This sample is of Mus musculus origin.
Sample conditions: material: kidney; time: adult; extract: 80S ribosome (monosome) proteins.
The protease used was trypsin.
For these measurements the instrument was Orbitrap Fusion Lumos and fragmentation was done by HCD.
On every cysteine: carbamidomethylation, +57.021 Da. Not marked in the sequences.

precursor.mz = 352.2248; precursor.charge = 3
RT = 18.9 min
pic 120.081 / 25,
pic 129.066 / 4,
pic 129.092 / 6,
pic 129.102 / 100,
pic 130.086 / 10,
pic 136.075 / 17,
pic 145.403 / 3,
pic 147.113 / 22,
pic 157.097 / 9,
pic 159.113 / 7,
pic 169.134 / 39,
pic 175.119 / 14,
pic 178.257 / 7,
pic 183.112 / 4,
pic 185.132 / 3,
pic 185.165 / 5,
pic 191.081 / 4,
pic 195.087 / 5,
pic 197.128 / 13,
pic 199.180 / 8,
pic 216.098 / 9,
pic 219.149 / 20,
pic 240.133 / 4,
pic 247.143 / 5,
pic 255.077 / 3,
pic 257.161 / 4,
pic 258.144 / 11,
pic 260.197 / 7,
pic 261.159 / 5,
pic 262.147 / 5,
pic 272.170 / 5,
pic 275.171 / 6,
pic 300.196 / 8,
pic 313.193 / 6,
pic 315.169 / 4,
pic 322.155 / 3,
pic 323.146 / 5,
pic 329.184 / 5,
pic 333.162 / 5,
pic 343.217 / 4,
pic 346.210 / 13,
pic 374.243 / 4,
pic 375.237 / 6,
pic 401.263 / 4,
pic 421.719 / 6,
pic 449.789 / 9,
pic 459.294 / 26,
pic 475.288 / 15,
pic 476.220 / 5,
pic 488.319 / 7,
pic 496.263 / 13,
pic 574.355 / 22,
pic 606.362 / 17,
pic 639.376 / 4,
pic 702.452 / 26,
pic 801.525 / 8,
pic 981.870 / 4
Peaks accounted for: 147.113: y1+ +K, 260.197: y2+ +I, 374.243: y3+ +N, 475.288: y4+ +T, 574.355: y5+ +V, 702.452: y6+ +K, 801.525: y7+ +V, 401.263: y7++, 449.789: y8++ +P, 300.196: y8+++, 157.097: b2+ +GV, 130.086: y1-NH3+, 343.217: y6-NH3++, 129.102: a2+, 315.169: internal VTN, 329.184: internal TNI
Candidate: GVPVKVTNIK
P(correct): 99%
Modifications: none | Elemental formula: C48H87N13O13 | Error: -1.9 ppm | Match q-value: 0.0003 | Protein: Argininosuccinate synthase (Ass1, P16460) | Position in protein: 230-239 | Order not fixed by the main ion series: G1-V2